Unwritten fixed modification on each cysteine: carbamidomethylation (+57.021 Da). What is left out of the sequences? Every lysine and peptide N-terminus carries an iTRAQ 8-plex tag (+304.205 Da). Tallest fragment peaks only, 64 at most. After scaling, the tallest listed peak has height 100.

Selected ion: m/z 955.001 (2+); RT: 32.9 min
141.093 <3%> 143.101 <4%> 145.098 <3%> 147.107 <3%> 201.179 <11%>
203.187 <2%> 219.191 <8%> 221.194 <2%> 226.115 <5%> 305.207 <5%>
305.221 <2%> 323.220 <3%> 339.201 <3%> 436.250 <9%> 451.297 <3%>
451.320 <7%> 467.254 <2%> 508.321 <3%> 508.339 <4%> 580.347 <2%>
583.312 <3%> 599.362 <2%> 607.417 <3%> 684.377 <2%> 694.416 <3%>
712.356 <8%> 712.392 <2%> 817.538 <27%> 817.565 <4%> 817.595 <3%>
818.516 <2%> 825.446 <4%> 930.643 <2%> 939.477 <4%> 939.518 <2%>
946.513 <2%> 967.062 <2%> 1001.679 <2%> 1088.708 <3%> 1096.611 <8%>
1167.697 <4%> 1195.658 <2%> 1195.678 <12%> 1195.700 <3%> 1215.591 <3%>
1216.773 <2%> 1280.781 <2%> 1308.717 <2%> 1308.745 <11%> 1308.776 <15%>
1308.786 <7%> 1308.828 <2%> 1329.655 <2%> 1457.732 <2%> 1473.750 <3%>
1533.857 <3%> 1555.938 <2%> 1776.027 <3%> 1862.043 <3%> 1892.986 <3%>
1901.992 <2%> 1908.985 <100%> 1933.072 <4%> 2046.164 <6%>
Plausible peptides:
1. MFEINFENEK [strong]
Chemical formula: C72[13C]14H133N19[15N]2O25S; Calculated monoisotopic mass: 1907.9913 Da; Explained intensity: 40%; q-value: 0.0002; Precursor neutral mass: 1907.987 Da
Peak annotations: b1 436.25, y1 451.32, b2 583.31, a3 684.38, y3 694.42, b3 712.36, b4 825.45, b5 939.48, b7 1215.59, b8 1329.66, y9 1473.75, prec 1908.99

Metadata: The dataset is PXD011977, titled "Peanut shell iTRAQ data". The sample was taken from Arachis hypogaea. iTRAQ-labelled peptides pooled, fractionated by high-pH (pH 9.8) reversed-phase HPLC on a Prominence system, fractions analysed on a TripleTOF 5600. Recorded for this sample: run type: fraction series; material: shell; extract: high-pH reversed-phase peptide fraction; itraq channels: mixed treatment conditions. The proteins underwent trypsin digestion. Note that the instrument was TripleTOF 5600.